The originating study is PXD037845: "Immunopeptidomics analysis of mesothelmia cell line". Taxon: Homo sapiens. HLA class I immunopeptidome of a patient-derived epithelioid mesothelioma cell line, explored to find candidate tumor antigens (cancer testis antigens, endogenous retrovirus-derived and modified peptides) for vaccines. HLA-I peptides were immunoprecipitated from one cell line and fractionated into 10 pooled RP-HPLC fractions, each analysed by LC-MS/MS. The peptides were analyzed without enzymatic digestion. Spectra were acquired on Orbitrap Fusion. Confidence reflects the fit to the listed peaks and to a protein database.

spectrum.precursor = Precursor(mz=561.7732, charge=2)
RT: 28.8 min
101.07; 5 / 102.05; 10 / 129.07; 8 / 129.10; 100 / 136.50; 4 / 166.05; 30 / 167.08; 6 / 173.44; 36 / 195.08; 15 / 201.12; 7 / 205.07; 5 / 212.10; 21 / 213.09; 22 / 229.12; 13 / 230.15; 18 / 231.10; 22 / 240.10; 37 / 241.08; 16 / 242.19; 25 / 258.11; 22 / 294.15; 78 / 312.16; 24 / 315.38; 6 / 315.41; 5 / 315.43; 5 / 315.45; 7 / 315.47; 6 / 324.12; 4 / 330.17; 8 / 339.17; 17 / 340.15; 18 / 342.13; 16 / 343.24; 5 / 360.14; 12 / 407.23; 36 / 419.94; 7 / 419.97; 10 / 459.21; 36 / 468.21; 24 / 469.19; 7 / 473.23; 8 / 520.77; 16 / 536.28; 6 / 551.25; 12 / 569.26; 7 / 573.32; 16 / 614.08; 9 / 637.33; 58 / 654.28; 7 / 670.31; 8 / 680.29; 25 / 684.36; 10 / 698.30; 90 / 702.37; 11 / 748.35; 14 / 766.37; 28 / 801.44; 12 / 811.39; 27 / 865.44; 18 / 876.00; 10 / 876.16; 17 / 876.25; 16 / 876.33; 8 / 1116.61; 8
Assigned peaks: y1 +M(+15.99) at 166.05, y2 +K at 294.15, y3 +L at 407.23, y4 +E at 536.28, y5 +T at 637.33, y6 +E at 766.37, y7 +V at 865.44, b2 +QE at 258.11, y2-64 at 230.15, y3-64 at 343.24, y6-64 at 702.37, y6-18 at 748.35, y7-64 at 801.44, b2-18 at 240.10, b2-17 at 241.08, b3-18 at 339.17, b3-17 at 340.15, b4-18 at 468.21, b4-17 at 469.19, b5-18 at 569.26, b6-18 at 698.30, b7-18 at 811.39, int(EV-28) at 201.12, int(ET-18) at 213.09, int(EV) at 229.12, int(ET) at 231.10, int(LK) at 242.19, int(VET-18) at 312.16, int(VET) at 330.17, int(ETE-18) at 342.13, int(ETE) at 360.14, int(EVET) at 459.21, int(ETEL) at 473.23, imm E at 102.05
First choice: QEVETELKM(+15.99)
P(correct): 99%
Calculated mass: 1121.5274 Da; Intensity explained: 66%